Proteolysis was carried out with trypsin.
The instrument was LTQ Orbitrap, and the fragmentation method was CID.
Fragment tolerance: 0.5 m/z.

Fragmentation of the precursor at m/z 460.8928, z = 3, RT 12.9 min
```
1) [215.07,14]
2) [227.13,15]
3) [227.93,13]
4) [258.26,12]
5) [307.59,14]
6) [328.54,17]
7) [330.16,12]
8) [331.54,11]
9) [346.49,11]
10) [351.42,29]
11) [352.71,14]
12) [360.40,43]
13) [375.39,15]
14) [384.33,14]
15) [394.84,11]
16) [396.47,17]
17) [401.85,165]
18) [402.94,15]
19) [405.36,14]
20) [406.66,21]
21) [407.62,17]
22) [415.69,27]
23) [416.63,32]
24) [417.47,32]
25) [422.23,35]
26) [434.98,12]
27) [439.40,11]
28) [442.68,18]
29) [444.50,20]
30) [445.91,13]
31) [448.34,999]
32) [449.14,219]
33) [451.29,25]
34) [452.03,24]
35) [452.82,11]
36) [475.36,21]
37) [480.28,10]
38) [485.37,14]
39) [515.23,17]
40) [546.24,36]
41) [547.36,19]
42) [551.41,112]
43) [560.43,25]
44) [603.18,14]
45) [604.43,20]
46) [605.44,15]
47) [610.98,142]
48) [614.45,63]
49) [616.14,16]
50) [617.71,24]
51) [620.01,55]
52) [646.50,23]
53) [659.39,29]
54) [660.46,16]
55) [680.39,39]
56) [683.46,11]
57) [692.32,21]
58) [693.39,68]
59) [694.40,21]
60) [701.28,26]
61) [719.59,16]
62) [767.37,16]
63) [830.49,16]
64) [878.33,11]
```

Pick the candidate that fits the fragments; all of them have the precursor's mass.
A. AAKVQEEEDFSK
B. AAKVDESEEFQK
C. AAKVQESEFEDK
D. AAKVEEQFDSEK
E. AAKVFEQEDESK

Answer: B
Matching the b and y ions to the spectrum gives 3 for A, 16 for B, 5 for C, 3 for D and 4 for E.

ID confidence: 99%
Ions assigned: 448.34 = y7^2, 610.98 = y10-18^2, 551.41 = y4, 614.45 = b6, 620.01 = y10^2, 680.39 = y5, 422.23 = y3, 351.42 = b7^2, 415.69 = b8^2, 701.28 = b7